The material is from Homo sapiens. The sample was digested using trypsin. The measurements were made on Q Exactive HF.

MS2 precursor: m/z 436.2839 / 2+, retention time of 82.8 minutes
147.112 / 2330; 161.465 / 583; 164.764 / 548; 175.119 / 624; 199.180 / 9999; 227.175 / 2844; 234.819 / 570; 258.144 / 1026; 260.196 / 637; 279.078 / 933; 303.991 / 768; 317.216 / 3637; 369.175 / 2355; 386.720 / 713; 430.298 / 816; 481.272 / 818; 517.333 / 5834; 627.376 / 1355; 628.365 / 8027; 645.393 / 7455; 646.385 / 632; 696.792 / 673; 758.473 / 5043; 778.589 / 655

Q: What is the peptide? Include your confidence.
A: LLQSLGLK
ID confidence: 99%

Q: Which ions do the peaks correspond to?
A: 199.180 [a2] | 628.365 [y6-NH3] | 645.393 [y6] | 517.333 [y5] | 758.473 [y7] | 317.216 [y3] | 227.175 [b2] | 147.112 [y1] | 627.376 [y6-H2O] | 258.144 [internal SLG] | 430.298 [y4] | 260.196 [y2]

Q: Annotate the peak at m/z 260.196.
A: m/z: 260.196 | Ion: y2 | Description: the last 2 residues (LK), charge 1+

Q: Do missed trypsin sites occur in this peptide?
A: There are none.

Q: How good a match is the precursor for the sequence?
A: Computed m/z 436.2842, giving -0.7 ppm error.

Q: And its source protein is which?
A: Major vault protein (MVP, Q14764), residues 821 to 828.